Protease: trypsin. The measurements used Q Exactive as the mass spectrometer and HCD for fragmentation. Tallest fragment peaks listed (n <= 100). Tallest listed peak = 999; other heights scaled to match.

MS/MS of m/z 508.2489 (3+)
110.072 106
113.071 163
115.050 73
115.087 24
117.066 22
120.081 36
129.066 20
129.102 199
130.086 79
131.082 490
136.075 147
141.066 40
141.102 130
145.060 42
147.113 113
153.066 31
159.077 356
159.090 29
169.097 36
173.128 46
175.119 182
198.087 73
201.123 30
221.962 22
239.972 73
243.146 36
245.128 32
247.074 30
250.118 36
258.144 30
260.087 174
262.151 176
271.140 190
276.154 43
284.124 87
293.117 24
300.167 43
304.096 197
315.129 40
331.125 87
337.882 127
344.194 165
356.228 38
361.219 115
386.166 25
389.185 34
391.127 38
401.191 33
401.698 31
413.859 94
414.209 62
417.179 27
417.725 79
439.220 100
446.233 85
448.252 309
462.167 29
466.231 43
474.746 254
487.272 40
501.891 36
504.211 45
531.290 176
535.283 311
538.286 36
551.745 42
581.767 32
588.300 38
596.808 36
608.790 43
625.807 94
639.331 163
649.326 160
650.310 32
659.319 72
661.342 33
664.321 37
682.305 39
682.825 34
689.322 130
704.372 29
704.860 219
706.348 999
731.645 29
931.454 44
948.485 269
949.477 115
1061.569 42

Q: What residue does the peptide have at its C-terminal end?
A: Arginine [R].

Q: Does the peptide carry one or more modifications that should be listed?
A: Yes, list a diglycine remnant of ubiquitin on K7.

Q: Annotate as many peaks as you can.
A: 175.12 (y(1) +R); 262.15 (y(2) +S); 361.22 (y(3) +V); 448.25 (y(4) +S); 535.28 (y(5) +S); 649.33 (y(6) +N); 706.35 (y(7) +G); 948.49 (y(8) +K(+114.04)); 474.75 (y(8)++); 1061.57 (y(9) +L); 531.29 (y(9)++); 596.81 (y(10)++ +M); 159.08 (b(2) +AS); 331.13 (b(4) +GD); 462.17 (b(5) +M); 581.77 (b(11)++); 344.19 (y(3)-NH3); 689.32 (y(7)-NH3); 931.45 (y(8)-NH3); 466.23 (y(8)-NH3++); 588.30 (y(10)-NH3++); 141.07 (b(2)-H2O); 198.09 (b(3)-H2O); 131.08 (a(2)); 117.07 (internal-SG-CO); 145.06 (internal-SG); 247.07 (internal-DM); 260.09 (internal-SGD); 300.17 (internal-K(+114.04)G); 304.10 (internal-GDM); 356.23 (internal-LK(+114.04)); 391.13 (internal-SGDM); 414.21 (internal-K(+114.04)GN); 417.18 (internal-GDML); 487.27 (internal-MLK(+114.04))

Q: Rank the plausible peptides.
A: ASGDMLK(+114.04)GNSSVSR
Match confidence: high, 99%

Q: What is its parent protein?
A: HEAT repeat-containing protein 5A (Heatr5a, Q5PRF0), residues 289 to 302.

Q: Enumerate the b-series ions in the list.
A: b2, b4, b5 and b11.

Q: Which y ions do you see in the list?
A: y1, y2, y3, y4, y5, y6, y7, y8, y9 and y10.

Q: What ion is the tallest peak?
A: What appears at m/z 706.348 is y(7), namely the last 7 residues (GNSSVSR), charge 1+.